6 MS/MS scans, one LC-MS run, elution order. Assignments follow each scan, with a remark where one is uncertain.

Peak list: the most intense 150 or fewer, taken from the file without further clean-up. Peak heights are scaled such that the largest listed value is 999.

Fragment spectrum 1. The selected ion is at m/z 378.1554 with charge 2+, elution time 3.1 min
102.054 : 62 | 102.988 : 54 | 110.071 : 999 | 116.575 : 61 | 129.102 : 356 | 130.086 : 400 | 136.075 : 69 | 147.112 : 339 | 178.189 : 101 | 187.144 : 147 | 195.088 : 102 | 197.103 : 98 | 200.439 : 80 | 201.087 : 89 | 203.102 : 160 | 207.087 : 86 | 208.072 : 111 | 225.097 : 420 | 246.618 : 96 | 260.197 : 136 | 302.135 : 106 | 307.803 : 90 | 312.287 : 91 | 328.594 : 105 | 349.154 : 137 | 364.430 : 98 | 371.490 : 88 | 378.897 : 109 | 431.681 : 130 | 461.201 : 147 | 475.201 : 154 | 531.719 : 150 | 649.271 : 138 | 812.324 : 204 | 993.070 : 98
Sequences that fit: no confident match

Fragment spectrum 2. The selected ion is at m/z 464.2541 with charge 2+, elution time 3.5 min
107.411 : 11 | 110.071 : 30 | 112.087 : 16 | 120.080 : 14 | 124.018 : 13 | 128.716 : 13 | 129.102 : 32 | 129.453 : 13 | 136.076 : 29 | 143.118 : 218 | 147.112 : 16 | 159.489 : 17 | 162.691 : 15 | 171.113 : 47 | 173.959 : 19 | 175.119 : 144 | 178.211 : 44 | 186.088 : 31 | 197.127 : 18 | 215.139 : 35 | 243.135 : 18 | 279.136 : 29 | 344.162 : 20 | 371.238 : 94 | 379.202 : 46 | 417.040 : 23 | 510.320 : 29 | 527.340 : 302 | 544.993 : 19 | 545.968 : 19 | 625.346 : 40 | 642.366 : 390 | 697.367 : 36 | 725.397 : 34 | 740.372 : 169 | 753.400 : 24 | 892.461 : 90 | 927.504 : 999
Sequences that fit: {"GLDDRPVR": 0.85, "anything else": 0.15}
Molecular formula: C38H66N14O13
Precursor error: +0.3 ppm
Bonds covered: 5 of 7
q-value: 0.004
Marked peaks: 175.12 = y1 | 371.24 = y3 | 527.34 = y4 | 642.37 = y5 | 379.20 = y6 2+ | 171.11 = b2 | 279.14 = b5 2+ | 510.32 = y4-NH3 | 625.35 = y5-NH3 | 740.37 = y6-NH3 | 143.12 = a2 | 927.50 = parent | 197.13 = int. PV | 112.09 = immonium R-NH3

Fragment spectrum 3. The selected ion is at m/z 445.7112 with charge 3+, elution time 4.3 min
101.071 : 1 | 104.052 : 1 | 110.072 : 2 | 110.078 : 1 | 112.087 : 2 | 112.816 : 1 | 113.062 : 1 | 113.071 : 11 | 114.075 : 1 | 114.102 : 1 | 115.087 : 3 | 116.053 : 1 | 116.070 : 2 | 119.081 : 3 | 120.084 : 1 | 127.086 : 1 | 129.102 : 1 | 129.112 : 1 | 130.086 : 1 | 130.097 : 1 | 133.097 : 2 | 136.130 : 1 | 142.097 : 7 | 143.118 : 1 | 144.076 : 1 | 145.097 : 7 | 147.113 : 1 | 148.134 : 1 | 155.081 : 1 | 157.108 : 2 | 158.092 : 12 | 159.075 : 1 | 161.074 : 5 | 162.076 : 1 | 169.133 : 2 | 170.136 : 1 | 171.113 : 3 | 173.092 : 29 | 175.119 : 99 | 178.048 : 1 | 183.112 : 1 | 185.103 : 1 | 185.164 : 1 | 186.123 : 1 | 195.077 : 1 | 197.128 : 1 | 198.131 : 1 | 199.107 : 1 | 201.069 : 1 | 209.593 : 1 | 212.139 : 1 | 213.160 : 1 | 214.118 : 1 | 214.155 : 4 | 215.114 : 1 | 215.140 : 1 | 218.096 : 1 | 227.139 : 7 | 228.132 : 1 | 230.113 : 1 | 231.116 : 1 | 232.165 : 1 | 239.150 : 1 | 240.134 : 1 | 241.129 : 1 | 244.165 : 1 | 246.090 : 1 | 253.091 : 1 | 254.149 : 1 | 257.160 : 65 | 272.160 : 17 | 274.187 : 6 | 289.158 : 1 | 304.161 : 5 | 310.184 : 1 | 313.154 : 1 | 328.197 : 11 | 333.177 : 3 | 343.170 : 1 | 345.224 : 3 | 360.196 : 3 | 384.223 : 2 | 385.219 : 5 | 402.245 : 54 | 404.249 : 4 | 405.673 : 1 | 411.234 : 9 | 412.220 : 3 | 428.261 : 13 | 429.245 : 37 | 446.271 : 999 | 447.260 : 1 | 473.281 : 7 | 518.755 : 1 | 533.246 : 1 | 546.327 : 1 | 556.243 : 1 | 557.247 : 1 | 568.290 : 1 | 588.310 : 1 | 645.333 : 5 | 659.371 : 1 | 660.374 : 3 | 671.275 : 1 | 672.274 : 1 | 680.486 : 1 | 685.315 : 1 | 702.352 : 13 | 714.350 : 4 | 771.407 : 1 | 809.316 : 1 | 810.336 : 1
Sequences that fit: no peptide assigned

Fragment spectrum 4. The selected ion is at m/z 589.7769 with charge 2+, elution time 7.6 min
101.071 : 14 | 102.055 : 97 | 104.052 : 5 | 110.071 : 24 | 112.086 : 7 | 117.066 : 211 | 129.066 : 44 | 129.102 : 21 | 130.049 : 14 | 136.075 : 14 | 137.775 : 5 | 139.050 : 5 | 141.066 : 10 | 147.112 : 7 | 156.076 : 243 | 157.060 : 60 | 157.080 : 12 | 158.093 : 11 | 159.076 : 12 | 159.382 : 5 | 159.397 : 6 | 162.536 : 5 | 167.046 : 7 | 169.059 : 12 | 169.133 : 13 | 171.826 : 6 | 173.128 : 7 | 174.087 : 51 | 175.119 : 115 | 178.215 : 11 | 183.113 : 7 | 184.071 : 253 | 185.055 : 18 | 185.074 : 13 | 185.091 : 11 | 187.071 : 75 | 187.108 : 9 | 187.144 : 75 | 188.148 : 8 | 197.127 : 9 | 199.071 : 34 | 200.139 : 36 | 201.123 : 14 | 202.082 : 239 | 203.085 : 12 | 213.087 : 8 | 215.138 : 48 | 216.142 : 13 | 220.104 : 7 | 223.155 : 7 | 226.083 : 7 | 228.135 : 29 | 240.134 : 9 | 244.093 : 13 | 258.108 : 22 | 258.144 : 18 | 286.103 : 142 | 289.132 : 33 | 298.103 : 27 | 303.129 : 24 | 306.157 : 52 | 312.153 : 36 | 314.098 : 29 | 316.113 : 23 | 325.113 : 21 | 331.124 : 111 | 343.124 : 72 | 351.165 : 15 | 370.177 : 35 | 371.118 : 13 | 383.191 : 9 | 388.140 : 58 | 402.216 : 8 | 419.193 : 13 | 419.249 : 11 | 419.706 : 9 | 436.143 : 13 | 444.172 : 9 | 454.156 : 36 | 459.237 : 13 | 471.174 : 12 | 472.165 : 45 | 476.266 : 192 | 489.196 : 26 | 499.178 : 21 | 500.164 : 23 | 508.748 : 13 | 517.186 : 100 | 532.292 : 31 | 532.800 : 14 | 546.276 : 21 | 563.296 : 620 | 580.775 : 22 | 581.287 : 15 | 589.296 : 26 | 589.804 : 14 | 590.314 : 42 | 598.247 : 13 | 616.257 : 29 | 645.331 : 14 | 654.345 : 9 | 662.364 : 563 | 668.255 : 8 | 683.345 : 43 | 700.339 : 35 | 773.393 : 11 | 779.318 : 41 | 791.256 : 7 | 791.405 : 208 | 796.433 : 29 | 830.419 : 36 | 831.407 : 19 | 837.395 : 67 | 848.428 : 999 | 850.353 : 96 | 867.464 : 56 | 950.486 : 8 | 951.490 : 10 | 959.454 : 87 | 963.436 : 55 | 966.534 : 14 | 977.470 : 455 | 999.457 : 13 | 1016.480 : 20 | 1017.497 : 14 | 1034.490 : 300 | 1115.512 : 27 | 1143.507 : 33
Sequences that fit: unknown

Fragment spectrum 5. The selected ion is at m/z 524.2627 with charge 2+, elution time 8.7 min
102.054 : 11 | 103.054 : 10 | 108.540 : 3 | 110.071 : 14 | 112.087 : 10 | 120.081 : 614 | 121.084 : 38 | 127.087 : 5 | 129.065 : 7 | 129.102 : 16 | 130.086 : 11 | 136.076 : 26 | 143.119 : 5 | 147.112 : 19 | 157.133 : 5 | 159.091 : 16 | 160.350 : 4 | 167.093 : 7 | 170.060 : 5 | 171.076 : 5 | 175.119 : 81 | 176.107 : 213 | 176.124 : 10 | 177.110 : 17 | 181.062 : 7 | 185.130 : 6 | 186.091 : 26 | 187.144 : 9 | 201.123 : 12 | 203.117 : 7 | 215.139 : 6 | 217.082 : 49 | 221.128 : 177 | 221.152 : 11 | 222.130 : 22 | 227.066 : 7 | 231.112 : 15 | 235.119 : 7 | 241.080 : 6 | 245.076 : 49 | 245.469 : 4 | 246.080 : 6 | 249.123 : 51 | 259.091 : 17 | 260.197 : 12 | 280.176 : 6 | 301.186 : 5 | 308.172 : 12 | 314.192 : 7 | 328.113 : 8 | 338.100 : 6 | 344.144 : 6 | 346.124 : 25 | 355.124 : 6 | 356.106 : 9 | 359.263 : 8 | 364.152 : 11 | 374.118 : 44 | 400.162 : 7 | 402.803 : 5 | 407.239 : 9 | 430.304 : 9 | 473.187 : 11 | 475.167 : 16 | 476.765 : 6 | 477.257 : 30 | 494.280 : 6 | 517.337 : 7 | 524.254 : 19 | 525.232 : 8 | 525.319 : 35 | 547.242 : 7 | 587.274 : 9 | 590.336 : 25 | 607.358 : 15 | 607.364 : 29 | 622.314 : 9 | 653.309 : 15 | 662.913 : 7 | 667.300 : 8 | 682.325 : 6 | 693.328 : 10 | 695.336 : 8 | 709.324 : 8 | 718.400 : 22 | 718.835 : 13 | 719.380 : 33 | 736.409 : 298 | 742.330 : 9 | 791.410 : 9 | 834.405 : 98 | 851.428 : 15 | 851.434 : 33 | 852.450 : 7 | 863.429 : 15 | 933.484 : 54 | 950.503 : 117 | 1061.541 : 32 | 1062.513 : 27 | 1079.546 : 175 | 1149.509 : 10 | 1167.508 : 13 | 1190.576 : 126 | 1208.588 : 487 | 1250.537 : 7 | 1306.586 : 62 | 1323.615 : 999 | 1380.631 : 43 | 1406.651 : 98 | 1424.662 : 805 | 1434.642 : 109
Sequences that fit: no reliable match

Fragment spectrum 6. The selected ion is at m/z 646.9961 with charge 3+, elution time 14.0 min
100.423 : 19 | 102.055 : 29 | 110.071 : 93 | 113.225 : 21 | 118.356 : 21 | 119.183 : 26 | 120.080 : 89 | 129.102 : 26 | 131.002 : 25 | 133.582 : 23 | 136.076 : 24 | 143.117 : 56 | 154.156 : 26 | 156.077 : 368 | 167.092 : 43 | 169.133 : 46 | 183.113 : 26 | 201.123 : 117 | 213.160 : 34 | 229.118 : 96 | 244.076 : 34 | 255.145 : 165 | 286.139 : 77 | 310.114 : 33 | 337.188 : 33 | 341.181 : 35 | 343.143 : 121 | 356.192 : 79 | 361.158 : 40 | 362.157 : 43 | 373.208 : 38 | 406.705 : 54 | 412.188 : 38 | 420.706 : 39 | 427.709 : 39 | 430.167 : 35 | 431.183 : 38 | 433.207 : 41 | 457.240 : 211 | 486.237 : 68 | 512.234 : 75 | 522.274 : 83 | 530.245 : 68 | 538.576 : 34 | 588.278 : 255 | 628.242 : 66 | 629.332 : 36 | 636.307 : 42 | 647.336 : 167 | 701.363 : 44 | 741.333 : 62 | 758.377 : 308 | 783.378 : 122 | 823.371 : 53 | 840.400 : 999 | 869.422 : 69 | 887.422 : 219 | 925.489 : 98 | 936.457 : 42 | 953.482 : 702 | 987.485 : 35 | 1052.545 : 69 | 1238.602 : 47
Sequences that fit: not identified

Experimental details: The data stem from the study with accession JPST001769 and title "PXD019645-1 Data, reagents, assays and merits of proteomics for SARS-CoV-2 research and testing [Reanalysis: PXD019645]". Proteins were proteolysed with trypsin. Mass spectrometer: Orbitrap Fusion Lumos.